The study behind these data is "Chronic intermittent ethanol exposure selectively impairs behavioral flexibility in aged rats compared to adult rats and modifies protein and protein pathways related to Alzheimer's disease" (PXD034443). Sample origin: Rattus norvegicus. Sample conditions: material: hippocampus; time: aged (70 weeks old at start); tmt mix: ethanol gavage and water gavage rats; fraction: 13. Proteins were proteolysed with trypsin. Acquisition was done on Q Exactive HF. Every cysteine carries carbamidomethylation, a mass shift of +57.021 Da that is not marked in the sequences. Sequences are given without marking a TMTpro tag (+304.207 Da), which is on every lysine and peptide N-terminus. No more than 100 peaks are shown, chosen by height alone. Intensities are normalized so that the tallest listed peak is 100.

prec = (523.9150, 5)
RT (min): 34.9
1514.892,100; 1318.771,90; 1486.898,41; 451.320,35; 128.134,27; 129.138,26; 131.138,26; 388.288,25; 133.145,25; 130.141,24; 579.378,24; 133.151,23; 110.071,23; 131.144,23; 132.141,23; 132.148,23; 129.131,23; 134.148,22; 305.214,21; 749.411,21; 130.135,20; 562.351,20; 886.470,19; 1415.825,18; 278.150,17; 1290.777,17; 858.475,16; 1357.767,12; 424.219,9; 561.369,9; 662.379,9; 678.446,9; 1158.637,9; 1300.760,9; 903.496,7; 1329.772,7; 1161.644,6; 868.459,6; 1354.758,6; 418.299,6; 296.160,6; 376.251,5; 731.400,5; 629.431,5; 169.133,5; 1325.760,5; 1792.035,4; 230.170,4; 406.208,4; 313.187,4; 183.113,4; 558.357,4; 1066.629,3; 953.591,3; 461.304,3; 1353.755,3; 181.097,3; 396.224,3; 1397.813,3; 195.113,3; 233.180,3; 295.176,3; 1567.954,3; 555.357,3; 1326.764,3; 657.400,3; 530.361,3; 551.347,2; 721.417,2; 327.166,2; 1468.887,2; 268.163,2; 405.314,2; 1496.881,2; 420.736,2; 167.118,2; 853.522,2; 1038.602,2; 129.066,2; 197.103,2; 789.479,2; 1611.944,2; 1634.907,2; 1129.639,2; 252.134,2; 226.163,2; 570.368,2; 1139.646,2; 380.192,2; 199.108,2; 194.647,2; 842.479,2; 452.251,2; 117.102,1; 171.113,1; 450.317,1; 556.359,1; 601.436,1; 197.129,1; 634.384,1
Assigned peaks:
y1 +K	451.320
y1(2+)	226.163
y2 +Q	579.378
y3 +V	678.446
b1 +A	376.251
b4 +TGQ	662.379
b5 +S	749.411
b6 +H	886.470
b7 +K	1318.771
b8 +P	1415.825
b9 +V	1514.892
b10 +P	1611.944
y2-H2O	561.369
y2-NH3	562.351
y4-NH3	789.479
b5-H2O	731.400
b6-H2O	868.459
b7-H2O	1300.760
b8-H2O	1397.813
b9-H2O	1496.881
b12-H2O	1792.035
a4	634.384
a5	721.417
a6	858.475
a7	1290.777
a9	1486.898
int(PP-CO)	167.118
int(PV-CO)	169.133
int(PT-CO)	171.113
int(PT-H2O)	181.097
int(PP)	195.113
int(PV)	197.129
int(PT)	199.108
int(PPT-H2O)	278.150
int(PPT)	296.160
int(PTQ)	327.166
int(PPTQ)	424.219
int(KP)	530.361
int(HK)	570.368
int(KPV)	629.431
int(SHK)	657.400
immonium H	110.071
cleaved tag	305.214
tag reporter	128.134
tag reporter	129.131
tag reporter	129.138
tag reporter	130.135
tag reporter	130.141
tag reporter	131.138
tag reporter	131.144
tag reporter	132.141
tag reporter	132.148
tag reporter	133.145
tag reporter	133.151
tag reporter	134.148
Proposed peptide: ATGQSHKPVPPTQVQK (very strong)
PTMs: only the fixed ones; Formula: C98[13C]21H198N26[15N]6O32; Bond coverage: 11 of 15; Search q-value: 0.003; Source protein: Calcium-dependent secretion activator 1 (Cadps, Q62717); Protein positions: 620-635; Precursor neutral mass: 2614.539 Da; Residues whose order the peaks leave open: T2-Q4, P11-Q13